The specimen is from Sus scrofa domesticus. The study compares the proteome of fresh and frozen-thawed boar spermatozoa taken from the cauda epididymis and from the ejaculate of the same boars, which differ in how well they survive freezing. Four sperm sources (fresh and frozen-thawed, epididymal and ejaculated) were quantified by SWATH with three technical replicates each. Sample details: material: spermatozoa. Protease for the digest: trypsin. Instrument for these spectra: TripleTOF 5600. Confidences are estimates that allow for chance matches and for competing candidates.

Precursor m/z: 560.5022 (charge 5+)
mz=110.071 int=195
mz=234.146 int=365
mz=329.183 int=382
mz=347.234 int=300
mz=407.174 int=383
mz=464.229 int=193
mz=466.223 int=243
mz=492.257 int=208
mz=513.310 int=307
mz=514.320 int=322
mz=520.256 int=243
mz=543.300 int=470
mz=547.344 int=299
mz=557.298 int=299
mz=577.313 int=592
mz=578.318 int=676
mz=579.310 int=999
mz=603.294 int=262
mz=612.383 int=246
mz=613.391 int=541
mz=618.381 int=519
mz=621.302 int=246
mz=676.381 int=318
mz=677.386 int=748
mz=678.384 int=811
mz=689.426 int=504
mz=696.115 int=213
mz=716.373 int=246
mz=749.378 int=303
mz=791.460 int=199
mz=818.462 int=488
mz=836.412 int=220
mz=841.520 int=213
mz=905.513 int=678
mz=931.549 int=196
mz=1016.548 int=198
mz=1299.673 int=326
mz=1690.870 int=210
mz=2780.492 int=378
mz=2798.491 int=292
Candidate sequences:
1) QGTHITIVSHSRPVGHC[+57.0215]LEAATVLSK 90%
PTMs: carbamidomethylation on C17
Chemical formula: C120H200N38O37S
Error: +3.2 ppm
Cleavages seen: 7 of 25
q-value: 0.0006
Taxon: Sus scrofa
Observed mass: 2797.475 Da
Ion assignments:
immonium H: 110.071
y2: 234.146
y3: 347.234
b4-NH3: 407.174
b5-NH3: 520.256
y5: 547.344
y6: 618.381
b6-NH3: 621.302
y7: 689.426
y8: 818.462
y9: 931.549
b12-H2O: 1299.673
b16-NH3: 1690.870
prec: 2798.491